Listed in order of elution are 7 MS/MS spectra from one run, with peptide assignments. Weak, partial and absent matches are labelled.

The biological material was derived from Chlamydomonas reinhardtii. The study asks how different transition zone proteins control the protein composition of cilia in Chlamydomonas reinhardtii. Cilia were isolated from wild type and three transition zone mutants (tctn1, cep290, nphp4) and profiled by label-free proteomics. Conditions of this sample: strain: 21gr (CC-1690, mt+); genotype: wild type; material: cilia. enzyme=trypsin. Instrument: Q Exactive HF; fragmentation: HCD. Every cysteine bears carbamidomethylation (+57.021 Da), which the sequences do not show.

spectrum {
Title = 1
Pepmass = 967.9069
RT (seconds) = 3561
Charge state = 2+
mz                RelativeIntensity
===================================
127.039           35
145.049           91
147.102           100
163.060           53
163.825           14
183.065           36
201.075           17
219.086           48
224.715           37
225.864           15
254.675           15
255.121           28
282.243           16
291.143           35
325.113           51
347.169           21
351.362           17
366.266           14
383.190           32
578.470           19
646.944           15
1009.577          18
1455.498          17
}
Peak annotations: nothing assigned
Peptide matches: none found
Precursor neutral mass: 1933.799 Da

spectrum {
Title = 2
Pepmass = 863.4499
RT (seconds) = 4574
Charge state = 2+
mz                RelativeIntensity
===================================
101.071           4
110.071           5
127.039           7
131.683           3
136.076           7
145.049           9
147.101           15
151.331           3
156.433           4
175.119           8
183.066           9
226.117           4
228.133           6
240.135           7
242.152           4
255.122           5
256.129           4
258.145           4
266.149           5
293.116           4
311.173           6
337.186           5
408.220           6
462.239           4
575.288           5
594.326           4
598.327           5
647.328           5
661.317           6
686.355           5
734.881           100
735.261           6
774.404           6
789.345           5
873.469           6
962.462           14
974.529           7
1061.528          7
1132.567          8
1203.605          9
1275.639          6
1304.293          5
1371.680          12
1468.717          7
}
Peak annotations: 734.88 is y_15++; 962.46 is y_9+; 1371.68 is y_14+; 1203.61 is y_12+; 1132.57 is y_11+; 175.12 is y_1+; 136.08 is Imm-Y; 1061.53 is y_10+; 240.14 is b_3-H2O+; 408.22 is internal-PPAAA; 337.19 is b_4-H2O+; 266.15 is internal-PPA; 598.33 is y_6+; 686.36 is y_14++; 256.13 is internal-GPT; 594.33 is b_7+; 226.12 is internal-PAG; 258.15 is b_3+
Peptide matches:
1. TGVPPAAAVSYNPAGPTR 0.90
Backbone bonds with an ion: 8 of 17
Precursor neutral mass: 1724.885 Da

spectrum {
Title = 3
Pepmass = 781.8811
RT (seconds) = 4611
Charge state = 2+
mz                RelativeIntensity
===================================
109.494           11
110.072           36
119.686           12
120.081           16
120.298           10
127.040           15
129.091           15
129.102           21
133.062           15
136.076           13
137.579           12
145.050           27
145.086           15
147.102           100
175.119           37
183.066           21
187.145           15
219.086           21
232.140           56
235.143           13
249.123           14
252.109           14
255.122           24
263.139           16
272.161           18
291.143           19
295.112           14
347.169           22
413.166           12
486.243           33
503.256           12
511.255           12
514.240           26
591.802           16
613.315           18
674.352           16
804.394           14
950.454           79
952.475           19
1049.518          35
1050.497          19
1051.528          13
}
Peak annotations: 950.45 is y_8+; 232.14 is y_2+; 175.12 is y_1+; 110.07 is Imm-H; 1049.52 is y_9+; 486.24 is b_8-NH3++; 514.24 is b_4+; 347.17 is y_3+; 613.32 is b_5+; 120.08 is Imm-F; 263.14 is b_2+; 674.35 is y_6+; 252.11 is internal-NH; 136.08 is Imm-Y; 235.14 is a_2+
Peptide matches:
1. VYNHVFEVVEDGR 0.75
Precursor neutral mass: 1561.748 Da

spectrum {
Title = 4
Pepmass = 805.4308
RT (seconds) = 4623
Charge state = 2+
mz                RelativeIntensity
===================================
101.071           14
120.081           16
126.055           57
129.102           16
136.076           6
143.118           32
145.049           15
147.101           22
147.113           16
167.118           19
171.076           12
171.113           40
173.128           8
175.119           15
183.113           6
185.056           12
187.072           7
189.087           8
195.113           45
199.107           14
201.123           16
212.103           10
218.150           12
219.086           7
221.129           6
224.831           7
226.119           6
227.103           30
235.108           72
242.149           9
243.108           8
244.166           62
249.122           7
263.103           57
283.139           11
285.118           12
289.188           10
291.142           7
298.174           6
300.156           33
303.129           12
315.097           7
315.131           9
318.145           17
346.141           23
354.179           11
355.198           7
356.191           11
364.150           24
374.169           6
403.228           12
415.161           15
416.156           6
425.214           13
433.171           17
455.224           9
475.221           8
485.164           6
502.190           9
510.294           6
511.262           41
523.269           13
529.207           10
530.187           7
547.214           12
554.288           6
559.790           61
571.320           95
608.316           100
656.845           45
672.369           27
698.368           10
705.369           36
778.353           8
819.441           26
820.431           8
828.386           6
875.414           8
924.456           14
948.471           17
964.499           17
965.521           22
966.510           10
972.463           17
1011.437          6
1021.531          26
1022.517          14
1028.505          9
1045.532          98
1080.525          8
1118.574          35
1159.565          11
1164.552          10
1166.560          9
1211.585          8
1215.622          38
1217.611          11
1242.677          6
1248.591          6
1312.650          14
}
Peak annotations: 608.32 is y_11++; 571.32 is b_6-H2O+; 244.17 is y_2+; 559.79 is y_10++; 656.85 is y_12++; 511.26 is y_9++; 1215.62 is y_11+; 705.37 is y_13++; 1118.57 is y_10+; 1021.53 is y_9+; 201.12 is b_2+; 147.11 is y_1+; 129.10 is y_1-H2O+; 924.46 is y_8+; 698.37 is y_6+; 173.13 is a_2+; 355.20 is y_3-H2O+; 298.17 is b_3+; 183.11 is b_2-H2O+
Peptide matches:
1. SLPPPPPPEPVEEPK 0.98
Backbone bonds with an ion: 9 of 14
Precursor neutral mass: 1608.847 Da
Looks chimeric with: DFTSNPEFTPANAAK [z=2] - 218.15 is y_2+; 263.10 is b_2+; 289.19 is y_3+; 364.15 is b_3+; 403.23 is y_4+; 672.37 is y_7+; 819.44 is y_8+; 1045.53 is y_10+

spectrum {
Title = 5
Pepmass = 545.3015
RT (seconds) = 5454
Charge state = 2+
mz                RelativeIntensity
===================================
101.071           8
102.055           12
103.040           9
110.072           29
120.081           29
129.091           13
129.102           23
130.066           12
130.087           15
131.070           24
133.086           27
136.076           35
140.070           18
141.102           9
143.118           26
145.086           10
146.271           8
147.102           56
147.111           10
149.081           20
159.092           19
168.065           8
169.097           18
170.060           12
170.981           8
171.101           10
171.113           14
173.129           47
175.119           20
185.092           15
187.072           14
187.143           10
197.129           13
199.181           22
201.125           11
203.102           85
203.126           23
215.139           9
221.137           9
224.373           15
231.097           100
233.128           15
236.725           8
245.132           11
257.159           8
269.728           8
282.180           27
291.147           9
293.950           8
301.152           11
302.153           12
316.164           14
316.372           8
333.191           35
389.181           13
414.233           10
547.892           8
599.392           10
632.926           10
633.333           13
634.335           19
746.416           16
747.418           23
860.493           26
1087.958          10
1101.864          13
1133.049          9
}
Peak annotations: 231.10 is b_2+; 203.10 is a_2+; 333.19 is y_2+; 129.10 is y_1-H2O+; 159.09 is Imm-W; 746.42 is y_6+; 130.09 is y_1-NH3+; 316.16 is y_2-NH3+; 633.33 is y_5+; 102.06 is Imm-E; 301.15 is internal-SNV; 147.11 is y_1+; 414.23 is internal-LSNV
Peptide matches:
1. TEILSNVWK 0.85
Backbone bonds with an ion: 5 of 8
Precursor neutral mass: 1088.588 Da

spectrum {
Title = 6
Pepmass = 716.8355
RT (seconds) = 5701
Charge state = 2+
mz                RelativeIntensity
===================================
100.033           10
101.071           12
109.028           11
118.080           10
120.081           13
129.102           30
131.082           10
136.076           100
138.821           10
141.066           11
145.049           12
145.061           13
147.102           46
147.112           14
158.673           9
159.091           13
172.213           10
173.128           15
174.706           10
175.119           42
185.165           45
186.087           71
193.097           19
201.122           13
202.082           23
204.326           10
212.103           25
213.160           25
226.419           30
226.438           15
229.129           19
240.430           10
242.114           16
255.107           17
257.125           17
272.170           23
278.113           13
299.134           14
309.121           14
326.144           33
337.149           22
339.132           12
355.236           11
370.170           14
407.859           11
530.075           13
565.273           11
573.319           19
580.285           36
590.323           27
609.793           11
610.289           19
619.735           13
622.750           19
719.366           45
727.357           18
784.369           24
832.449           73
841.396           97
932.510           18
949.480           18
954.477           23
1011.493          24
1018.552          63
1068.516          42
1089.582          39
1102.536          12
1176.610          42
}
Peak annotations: nothing assigned
Peptide matches: unidentified
Precursor neutral mass: 1431.656 Da
Several fragments fit a peptide of similar m/z: GGAASASVLESALGSR [z=2] - 175.12 is y_1+; 186.09 is b_3+; 257.13 is b_4+; 590.32 is y_6+; 719.37 is y_7+; 832.45 is y_8+; 1018.55 is y_10+

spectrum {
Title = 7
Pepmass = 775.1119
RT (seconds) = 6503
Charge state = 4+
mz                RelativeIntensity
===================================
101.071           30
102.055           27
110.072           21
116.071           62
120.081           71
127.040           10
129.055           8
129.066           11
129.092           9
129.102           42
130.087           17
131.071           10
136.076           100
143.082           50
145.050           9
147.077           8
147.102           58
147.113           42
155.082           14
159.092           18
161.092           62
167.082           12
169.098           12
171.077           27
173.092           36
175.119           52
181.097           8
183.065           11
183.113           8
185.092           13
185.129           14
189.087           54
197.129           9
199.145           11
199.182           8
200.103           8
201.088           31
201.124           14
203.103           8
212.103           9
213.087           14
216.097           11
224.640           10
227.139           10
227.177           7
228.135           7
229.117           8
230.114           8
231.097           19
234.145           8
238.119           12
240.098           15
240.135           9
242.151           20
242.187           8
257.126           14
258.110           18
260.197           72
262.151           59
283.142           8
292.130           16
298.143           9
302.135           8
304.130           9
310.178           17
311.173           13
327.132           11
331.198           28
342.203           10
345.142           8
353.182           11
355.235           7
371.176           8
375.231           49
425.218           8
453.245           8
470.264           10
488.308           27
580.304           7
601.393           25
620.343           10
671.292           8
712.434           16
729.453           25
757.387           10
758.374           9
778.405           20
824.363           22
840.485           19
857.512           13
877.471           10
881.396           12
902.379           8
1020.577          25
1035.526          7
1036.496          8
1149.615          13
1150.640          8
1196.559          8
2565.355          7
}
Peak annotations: nothing assigned
Peptide matches: no peptide assigned
Precursor neutral mass: 3096.418 Da